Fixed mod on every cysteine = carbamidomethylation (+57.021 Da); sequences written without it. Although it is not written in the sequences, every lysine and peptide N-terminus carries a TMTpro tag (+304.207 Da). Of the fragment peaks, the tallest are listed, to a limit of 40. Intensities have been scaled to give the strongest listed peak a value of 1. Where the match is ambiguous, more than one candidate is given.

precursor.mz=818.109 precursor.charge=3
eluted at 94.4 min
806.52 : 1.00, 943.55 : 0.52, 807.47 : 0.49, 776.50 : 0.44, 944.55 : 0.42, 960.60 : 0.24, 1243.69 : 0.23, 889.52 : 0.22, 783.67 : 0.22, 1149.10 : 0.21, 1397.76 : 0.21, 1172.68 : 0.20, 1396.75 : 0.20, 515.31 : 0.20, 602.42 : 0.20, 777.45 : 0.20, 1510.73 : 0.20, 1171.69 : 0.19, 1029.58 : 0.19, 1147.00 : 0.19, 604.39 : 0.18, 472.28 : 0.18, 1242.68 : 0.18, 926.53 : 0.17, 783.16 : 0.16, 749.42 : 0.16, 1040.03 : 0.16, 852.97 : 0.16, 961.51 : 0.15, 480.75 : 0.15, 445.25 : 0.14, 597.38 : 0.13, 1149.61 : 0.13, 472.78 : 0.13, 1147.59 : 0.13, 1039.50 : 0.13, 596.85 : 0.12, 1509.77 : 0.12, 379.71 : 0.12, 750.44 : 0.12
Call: AIDTALASYADLHGFGAVSLR
Confidence: 99%
Formula: C104[13C]7H175N27[15N]2O33
Intensity explained: 58%
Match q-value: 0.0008
Taxon: Streptomyces formicae
Labelled peaks:
* 445.25 = b6++
* 602.42 = y6+
* 604.39 = b3+
* 749.42 = y7+
* 776.50 = b5+
* 777.45 = b5+ isotope
* 806.52 = y8+
* 807.47 = y8+ isotope
* 889.52 = b6+
* 943.55 = y9+
* 960.60 = b7+
* 961.51 = b7+ isotope
* 1029.58 = b8-H2O+
* 1040.03 = b18++
* 1171.69 = y11+
* 1242.68 = y12+
* 1396.75 = b11+
* 1397.76 = b11+ isotope
* 1509.77 = b12+

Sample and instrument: Sample from Streptomyces formicae. Sample details: material: whole-cell biomass; medium: SFM agar; time: 5 days growth. Proteins were subjected to digestion with trypsin. Spectra were acquired by CID fragmentation; the instrument was Orbitrap Eclipse. Fragment tolerance: 0.5 m/z.